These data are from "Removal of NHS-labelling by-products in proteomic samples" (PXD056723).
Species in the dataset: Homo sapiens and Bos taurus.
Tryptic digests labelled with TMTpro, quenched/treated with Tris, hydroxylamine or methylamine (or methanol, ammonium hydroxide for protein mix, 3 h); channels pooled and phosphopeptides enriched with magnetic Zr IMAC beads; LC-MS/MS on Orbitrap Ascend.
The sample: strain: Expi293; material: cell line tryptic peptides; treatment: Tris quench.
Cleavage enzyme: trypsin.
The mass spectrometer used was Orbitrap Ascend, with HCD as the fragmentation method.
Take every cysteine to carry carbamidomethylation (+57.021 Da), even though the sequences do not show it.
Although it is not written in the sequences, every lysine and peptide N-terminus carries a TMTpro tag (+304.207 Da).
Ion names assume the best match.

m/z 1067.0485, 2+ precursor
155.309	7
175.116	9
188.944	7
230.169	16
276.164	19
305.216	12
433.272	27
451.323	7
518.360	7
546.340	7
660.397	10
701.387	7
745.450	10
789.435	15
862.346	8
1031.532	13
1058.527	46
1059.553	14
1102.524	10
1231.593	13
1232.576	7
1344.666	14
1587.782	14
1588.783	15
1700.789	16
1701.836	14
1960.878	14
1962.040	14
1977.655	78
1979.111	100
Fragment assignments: 175.12 (y1 +R), 276.16 (y2 +T), 1102.52 (y10), 1231.59 (y11 +E), 1344.67 (y12 +L), 1587.78 (y14 +NE), 433.27 (b1 +Q), 660.40 (b3 +IN), 789.44 (b4 +E), 518.36 (a2), 1058.53 (parent-NH3 2+), 1588.78 (y14 13C)
Proposed peptides:
* QINELENGGEILNETR (probable, 90%)
Calculated monoisotopic mass: 2132.1034 Da
Matched intensity: 36%
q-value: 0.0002
Measured neutral mass: 2132.082 Da
Order taken from the database: N7-E14